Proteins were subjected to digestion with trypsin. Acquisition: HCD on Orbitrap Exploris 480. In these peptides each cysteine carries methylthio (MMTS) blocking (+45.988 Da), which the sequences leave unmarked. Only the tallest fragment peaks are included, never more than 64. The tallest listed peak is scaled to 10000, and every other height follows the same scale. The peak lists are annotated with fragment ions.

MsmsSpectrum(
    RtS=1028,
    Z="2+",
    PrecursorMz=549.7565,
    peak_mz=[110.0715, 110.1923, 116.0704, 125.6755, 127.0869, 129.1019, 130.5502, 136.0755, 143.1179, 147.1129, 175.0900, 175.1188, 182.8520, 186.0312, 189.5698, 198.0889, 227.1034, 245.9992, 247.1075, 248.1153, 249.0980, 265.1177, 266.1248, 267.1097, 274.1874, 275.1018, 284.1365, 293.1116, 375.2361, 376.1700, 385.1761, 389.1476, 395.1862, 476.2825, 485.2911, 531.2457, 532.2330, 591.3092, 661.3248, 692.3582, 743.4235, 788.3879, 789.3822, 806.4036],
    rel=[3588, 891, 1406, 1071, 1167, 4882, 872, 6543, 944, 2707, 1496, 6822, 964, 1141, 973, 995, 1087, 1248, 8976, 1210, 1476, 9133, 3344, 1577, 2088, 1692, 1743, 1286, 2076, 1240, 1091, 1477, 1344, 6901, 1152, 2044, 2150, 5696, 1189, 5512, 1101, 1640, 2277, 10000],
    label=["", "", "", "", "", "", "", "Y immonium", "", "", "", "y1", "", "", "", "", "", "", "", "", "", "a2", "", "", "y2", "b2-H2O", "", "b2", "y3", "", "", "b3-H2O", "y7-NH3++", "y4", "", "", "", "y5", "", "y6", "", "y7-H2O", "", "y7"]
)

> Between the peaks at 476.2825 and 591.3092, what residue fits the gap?
The match is aspartate (D): gap 115.0267, residue mass 115.0269.

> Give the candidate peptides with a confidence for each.
EYNTDTTVR, probability 99%

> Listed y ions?
y1, y2, y3, y4, y5, y6 and y7.